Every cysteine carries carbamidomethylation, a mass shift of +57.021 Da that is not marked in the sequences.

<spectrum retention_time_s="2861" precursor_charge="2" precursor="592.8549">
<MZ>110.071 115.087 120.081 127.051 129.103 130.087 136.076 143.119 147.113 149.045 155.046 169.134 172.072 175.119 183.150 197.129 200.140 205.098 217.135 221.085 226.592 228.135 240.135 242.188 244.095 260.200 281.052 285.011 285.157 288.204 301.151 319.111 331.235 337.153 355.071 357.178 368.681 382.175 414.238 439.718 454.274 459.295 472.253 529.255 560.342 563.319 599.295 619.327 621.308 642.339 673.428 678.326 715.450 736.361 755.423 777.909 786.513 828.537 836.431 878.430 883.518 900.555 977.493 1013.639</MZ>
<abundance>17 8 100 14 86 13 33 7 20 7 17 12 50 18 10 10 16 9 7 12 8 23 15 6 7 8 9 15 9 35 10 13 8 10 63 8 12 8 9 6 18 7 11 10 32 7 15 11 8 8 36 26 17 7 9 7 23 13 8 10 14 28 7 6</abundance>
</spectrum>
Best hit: GNLNLITQALK (prob. 99%)
Intensity explained: 35%
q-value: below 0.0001
Precursor neutral mass: 1183.695 Da
Assigned peaks: [(147.11, "y1"), (260.20, "y2"), (331.24, "y3"), (459.30, "y4"), (560.34, "y5"), (673.43, "y6"), (786.51, "y7"), (900.56, "y8"), (1013.64, "y9"), (172.07, "b2"), (285.16, "b3"), (129.10, "y1-H2O"), (130.09, "y1-NH3"), (242.19, "y2-H2O"), (155.05, "b2-NH3"), (382.18, "b4-NH3"), (301.15, "internal TQA"), (414.24, "internal ITQA")]

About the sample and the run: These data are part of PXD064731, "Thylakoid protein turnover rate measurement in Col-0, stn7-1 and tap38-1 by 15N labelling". Species of origin: Arabidopsis thaliana. Sample conditions: strain: Col-0; genotype: wild type; treatment: 15N metabolic labelling. Digestion: trypsin. Fragment spectra were generated by HCD and measured on Orbitrap Exploris 240.